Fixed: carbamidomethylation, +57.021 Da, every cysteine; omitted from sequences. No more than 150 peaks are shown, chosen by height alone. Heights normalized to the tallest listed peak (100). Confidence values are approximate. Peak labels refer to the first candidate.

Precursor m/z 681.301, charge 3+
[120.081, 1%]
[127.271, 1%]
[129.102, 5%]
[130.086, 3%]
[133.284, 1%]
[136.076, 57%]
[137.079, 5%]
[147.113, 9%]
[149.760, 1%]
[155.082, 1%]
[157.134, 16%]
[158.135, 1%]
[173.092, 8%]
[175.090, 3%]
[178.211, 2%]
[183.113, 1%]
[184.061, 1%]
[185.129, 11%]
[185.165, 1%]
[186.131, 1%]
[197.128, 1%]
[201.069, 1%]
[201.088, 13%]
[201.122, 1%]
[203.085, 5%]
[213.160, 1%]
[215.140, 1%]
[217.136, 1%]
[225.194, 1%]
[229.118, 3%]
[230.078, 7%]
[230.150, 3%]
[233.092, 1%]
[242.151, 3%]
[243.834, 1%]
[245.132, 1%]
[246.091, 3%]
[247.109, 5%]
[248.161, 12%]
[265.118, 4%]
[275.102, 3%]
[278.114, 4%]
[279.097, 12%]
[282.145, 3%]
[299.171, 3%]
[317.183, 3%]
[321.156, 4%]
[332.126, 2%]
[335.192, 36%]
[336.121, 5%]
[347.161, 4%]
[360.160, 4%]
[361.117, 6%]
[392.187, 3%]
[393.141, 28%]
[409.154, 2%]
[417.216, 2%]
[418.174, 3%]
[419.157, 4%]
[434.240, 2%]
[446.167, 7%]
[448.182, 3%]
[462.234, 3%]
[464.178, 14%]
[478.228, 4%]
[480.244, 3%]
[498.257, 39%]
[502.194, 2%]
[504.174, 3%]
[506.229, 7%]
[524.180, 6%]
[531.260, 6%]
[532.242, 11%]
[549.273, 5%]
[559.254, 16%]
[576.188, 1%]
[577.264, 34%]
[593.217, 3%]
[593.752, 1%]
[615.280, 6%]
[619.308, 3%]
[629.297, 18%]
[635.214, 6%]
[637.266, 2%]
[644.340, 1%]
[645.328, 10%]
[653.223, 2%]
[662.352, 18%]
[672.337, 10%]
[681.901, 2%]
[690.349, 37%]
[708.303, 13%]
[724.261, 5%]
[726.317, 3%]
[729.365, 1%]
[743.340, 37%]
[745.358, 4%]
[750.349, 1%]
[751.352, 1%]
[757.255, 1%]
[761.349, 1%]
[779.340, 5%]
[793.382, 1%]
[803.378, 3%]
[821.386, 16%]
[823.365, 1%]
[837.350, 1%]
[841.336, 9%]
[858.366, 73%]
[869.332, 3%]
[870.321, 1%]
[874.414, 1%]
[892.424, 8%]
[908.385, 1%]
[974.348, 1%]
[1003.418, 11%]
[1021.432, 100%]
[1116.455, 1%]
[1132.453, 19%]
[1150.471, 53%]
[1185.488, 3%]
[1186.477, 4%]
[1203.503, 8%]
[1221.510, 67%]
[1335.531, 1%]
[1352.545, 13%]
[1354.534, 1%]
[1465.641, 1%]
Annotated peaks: 129.102 y1-H2O, 130.086 y1-NH3, 136.076 immonium Y, 137.079 immonium Y 13C, 147.113 y1, 157.134 a2, 173.092 AE-CO internal, 175.090 MA-CO internal, 185.129 b2, 186.131 b2 13C, 201.088 AE internal, 201.122 DL-CO internal, 203.085 MA internal, 217.136 LM-CO internal, 229.118 DL internal, 230.078 DN internal, 230.150 y2-H2O, 242.151 b3, 245.132 LM internal, 246.091 NM internal, 248.161 y2, 278.114 GGY internal, 279.097 YD internal, 299.171 b4, 317.183 y3-H2O, 332.126 MAE internal, 335.192 y3, 336.121 GYD internal, 360.160 DLM internal, 361.117 DNM internal, 393.141 YDN internal, 409.154 NMY internal, 434.240 a5, 462.234 b5, 480.244 y4-H2O, 498.257 y4, 524.180 YDNM internal, 559.254 b6-H2O, 577.264 b6, 629.297 y5, 662.352 a7, 672.337 b7-H2O, 690.349 b7, 726.317 y6-NH3, 743.340 y6, 803.378 b8-H2O, 821.386 b8, 841.336 y7-NH3, 858.366 y7, 874.414 b9-H2O, 892.424 b9, 1003.418 y8-H2O, 1021.432 y8, 1132.453 y9-H2O, 1150.471 y9, 1203.503 y10-H2O, 1221.510 y10, 1335.531 y11-NH3, 1352.545 y11, 1465.641 y12
Leading candidate: LAGGYDLMAEYDNMYSTK
Chance of being right: 99%
Not ruled out: none close
Explained intensity: 81%
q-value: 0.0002
Source protein: Antichymotrypsin-2-like isoform X1 (LOC113492637, A0A7E5VCJ0)
Residues: 285-302
Precursor neutral mass: 2040.881 Da

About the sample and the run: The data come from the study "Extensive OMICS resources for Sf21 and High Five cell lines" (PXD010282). The study covers Spodoptera frugiperda and Trichoplusia ni. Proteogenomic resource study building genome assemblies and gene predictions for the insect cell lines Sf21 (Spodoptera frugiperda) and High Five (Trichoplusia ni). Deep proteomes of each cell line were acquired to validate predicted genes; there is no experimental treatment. Conditions of this sample: strain: High Five; material: cells; extract: tryptic peptides, high pH reversed-phase prefractionated; method: MaxQuant Andromeda peak list, HCD FTMS. Protease: trypsin. Fragments with a clear isotope pattern were recalculated as singly charged ions.